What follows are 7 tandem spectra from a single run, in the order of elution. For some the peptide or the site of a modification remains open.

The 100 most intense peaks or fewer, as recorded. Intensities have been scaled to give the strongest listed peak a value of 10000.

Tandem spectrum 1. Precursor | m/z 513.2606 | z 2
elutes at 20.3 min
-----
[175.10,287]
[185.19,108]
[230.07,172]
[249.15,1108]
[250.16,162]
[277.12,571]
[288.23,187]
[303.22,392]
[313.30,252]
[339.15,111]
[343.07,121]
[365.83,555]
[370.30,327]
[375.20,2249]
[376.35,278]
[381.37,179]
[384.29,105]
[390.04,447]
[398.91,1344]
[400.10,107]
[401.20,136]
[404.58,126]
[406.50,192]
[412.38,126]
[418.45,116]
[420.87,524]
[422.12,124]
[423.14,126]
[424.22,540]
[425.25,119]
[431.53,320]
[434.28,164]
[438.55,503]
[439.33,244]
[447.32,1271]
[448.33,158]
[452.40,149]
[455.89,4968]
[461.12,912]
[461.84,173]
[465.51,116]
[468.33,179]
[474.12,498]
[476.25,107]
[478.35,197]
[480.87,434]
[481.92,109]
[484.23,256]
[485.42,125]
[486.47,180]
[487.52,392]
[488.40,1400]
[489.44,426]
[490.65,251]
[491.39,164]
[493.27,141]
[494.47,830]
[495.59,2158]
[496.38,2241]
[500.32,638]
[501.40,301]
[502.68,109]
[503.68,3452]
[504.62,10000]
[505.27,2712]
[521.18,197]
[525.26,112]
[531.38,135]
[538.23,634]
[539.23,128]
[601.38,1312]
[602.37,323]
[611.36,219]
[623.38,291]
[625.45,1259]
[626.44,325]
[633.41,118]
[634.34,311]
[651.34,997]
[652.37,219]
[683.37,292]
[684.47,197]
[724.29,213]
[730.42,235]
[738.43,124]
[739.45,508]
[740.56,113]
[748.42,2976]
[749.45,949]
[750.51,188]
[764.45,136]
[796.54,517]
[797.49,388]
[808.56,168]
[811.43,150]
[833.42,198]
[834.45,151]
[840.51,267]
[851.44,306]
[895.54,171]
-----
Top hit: DNGNHISIR [secure]
Error: +1.6 ppm; Cleavages seen: 7 of 8; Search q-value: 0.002
Peak identities: y1 = 175.10; y5(2+) = 313.30; y3 = 375.20; y3 13C = 376.35; y7(2+) = 398.91; y8(2+) = 455.89; y4 = 488.40; y4 13C = 489.44; prec-H2O(2+) = 504.62; b5 = 538.23; b5 13C = 539.23; a6 = 623.38; y5 = 625.45; y5 13C = 626.44; b6-NH3 = 634.34; b6 = 651.34; b6 13C = 652.37; y6 = 739.45; y6 13C = 740.56; y7 = 796.54; b8 = 851.44

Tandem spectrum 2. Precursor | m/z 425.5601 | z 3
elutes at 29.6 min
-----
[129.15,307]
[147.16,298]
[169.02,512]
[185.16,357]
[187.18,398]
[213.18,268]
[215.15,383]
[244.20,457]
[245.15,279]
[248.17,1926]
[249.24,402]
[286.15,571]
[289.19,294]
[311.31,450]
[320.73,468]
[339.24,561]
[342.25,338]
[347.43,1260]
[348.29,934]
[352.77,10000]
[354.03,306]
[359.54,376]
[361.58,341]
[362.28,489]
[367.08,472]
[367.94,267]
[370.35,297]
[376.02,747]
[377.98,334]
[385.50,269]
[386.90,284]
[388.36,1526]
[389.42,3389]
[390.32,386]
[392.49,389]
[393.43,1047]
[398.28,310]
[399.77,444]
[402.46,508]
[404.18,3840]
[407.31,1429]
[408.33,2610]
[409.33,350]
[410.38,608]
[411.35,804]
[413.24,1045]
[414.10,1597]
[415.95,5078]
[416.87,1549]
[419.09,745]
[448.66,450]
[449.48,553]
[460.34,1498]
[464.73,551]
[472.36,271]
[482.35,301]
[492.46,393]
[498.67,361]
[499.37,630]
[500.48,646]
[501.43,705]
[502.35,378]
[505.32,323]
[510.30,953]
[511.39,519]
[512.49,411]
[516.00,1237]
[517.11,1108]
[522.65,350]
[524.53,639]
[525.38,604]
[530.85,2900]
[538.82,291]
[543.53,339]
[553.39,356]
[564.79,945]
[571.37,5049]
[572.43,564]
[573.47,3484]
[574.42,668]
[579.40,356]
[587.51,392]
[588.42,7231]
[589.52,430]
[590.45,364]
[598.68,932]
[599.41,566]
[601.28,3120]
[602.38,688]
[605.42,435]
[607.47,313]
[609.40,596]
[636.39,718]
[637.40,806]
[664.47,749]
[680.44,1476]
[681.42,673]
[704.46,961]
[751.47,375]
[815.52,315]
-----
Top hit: VDKLDPM[+15.9949]IAEK [probable]
Error: -0.2 ppm; Cleavages seen: 7 of 10; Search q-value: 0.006
Peak identities: y1 = 147.16; b2 = 215.15; y3 = 347.43; y6(2+) = 352.77; b7(2+) = 408.33; y4 = 460.34; y9(2+) = 530.85; b10(2+) = 564.79; b5 = 571.37; b5 13C = 572.43; y10(2+) = 588.42; y5 = 607.47; y6 = 704.46; b7 = 815.52

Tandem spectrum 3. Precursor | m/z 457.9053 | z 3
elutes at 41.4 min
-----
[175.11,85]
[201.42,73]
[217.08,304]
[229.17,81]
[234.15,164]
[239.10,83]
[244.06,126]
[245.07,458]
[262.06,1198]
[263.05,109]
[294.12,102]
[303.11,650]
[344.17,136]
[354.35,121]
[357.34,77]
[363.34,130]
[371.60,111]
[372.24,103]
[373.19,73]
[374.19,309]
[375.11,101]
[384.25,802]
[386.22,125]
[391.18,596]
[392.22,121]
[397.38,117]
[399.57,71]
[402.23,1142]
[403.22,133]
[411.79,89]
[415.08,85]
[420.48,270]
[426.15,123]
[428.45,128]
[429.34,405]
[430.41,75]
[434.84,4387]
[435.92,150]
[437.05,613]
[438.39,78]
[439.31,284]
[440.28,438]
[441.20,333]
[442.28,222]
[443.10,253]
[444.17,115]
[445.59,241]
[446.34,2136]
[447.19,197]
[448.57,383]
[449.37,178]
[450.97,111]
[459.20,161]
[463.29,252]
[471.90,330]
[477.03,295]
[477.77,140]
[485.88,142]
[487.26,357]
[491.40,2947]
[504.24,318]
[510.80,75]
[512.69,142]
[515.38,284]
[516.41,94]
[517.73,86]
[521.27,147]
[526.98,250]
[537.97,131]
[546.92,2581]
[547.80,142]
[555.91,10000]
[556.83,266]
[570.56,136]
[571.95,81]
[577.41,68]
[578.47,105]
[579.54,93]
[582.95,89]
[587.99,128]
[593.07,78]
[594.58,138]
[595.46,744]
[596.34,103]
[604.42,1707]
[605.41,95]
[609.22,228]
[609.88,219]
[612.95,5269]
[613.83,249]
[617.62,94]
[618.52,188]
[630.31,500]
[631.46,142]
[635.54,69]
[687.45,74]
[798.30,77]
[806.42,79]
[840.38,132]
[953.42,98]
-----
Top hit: no reliable match

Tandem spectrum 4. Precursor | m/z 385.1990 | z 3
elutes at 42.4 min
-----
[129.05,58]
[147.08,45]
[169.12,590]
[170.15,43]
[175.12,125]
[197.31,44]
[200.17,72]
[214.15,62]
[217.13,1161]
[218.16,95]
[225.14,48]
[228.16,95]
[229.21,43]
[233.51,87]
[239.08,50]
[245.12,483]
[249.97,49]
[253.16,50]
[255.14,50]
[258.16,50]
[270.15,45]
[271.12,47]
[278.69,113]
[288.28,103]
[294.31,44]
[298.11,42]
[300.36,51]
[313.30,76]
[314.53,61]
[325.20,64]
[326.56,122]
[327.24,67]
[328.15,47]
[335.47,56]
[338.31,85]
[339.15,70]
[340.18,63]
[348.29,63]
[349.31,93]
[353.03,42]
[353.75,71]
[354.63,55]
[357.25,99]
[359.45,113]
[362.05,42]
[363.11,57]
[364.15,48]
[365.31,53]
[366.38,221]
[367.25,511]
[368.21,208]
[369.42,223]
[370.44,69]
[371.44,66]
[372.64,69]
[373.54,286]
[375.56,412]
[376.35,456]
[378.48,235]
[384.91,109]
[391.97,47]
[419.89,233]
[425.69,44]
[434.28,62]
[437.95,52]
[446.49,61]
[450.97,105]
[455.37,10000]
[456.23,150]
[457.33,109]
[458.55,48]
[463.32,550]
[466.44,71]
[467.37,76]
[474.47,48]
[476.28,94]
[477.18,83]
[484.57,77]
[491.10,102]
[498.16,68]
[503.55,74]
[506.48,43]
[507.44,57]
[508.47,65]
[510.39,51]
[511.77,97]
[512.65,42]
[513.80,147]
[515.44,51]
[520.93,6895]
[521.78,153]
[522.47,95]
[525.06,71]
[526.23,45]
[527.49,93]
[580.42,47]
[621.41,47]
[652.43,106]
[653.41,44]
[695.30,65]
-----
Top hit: IMAWADKYR [probable]
Error: +0.1 ppm; Cleavages seen: 3 of 8; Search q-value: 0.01
Peak identities: a2 = 217.13; b2 = 245.12; y6(2+) = 419.89; y7(2+) = 455.37; y8(2+) = 520.93

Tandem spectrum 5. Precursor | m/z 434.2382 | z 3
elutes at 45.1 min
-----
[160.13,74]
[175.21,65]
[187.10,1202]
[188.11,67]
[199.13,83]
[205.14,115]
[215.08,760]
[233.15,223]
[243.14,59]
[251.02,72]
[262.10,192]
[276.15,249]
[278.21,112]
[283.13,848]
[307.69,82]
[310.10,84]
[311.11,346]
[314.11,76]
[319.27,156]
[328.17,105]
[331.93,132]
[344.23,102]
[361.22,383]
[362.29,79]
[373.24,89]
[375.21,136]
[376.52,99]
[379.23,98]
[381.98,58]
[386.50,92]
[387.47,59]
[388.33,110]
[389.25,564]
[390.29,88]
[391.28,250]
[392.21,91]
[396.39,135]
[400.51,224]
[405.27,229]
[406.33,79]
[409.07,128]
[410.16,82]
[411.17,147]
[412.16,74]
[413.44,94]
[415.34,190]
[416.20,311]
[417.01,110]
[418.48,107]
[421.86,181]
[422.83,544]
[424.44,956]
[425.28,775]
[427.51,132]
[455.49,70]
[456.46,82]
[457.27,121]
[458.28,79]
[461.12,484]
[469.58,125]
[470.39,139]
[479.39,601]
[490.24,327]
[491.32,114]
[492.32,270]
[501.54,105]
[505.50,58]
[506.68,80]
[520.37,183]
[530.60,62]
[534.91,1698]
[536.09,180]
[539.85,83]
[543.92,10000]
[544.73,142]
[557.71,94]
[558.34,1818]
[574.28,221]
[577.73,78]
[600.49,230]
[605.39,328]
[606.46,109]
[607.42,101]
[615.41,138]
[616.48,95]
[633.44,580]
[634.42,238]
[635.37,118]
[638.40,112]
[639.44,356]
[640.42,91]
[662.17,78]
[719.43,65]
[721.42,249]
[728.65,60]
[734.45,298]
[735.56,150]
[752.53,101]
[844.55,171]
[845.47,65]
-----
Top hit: no peptide assigned

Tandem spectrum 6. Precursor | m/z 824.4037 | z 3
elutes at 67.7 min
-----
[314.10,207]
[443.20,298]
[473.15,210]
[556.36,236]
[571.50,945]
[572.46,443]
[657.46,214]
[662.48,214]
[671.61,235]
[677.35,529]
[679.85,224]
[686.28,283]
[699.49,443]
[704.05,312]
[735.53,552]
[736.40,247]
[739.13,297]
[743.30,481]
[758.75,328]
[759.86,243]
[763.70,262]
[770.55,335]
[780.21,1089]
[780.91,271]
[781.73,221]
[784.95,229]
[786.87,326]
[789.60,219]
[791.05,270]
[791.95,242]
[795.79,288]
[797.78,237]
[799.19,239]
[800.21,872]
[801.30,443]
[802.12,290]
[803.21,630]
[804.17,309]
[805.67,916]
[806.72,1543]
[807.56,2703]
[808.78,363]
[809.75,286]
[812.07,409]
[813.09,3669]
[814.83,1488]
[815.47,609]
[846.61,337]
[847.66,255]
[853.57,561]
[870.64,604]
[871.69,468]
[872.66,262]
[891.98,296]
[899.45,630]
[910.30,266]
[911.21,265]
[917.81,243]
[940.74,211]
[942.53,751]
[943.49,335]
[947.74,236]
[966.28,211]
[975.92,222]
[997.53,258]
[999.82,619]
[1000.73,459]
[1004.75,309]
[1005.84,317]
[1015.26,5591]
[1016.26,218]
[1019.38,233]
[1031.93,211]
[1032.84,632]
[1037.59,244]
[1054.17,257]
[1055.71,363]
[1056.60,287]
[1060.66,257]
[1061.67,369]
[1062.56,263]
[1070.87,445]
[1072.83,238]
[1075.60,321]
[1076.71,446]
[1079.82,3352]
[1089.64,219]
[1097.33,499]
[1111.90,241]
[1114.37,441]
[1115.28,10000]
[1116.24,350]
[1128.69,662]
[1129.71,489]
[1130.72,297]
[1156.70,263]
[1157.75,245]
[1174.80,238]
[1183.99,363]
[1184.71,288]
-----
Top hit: NQAEPLLFSITKDDPEYYEAK [secure]
Error: -0.5 ppm; Cleavages seen: 5 of 20; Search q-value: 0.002
Peak identities: b3 = 314.10; b4 = 443.20; y13(2+) = 780.21; y7 = 899.45; y17(2+) = 1015.26; y18(2+) = 1079.82; y19(2+) = 1115.28

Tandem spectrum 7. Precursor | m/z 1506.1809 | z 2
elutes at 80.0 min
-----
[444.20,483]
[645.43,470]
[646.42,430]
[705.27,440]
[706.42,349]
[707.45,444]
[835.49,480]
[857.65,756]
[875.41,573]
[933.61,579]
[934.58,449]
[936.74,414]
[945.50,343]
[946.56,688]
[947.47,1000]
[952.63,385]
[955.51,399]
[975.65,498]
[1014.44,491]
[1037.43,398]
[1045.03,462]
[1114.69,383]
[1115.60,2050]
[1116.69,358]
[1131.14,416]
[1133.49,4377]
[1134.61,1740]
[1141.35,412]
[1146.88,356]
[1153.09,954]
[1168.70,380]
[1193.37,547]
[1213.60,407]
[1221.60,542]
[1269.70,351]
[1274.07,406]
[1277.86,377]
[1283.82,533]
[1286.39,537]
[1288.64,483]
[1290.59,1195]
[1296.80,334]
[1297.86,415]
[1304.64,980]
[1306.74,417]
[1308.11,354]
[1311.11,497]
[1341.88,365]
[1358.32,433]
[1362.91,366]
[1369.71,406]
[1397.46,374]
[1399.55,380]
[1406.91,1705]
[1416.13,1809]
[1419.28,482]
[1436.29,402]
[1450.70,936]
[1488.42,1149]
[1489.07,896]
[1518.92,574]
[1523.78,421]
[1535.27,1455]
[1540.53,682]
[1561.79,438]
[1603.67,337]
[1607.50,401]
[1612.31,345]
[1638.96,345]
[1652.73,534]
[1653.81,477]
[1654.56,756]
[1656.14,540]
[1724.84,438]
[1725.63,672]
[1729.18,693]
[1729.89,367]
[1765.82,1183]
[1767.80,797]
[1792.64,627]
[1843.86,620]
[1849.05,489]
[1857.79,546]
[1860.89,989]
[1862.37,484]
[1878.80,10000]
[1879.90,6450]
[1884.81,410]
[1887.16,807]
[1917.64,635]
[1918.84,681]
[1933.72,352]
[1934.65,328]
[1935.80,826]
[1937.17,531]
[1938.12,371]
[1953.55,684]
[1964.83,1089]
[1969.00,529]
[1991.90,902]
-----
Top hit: SGAGMQITEAPDEYSDLIGTGFVFDEVY [probable]
Error: +1.4 ppm; Cleavages seen: 9 of 27; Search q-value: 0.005
Peak identities: b7 = 645.43; b9 = 875.41; y10-H2O = 1115.60; y10-H2O 13C = 1116.69; y10 = 1133.49; y10 13C = 1134.61; b14 = 1450.70; y14 = 1561.79; b16 = 1652.73; b16 13C = 1653.81; y15 = 1724.84; b17 = 1765.82; b18-H2O = 1860.89; b18 = 1878.80; b18 13C = 1879.90; b19 = 1935.80; y17 = 1969.00

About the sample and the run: Synthetic consortia of gut-derived bacteria were grown as single cultures, pairwise cultures and four-member communities in YCFA medium with wheat straw fiber or fructose as the carbon source. Proteomes of cell pellets and supernatants were profiled to test how community partners, versus carbon source, shape each species' protein abundance and functional overlap. Cell pellets sonicated, proteins separated by SDS-PAGE with in-gel digestion, or S-Trap plus basic pH reversed-phase fractionation for pairwise pellets; supernatants enriched with StrataClean beads then gel. C18 nanoLC, CID data-dependent MS/MS on LTQ Orbitrap, Velos Pro or Elite. Recorded for this sample: medium: YCFA medium. Cleaved with trypsin. These are CID spectra. Fragments were measured at unit resolution, so match them within 0.5 m/z.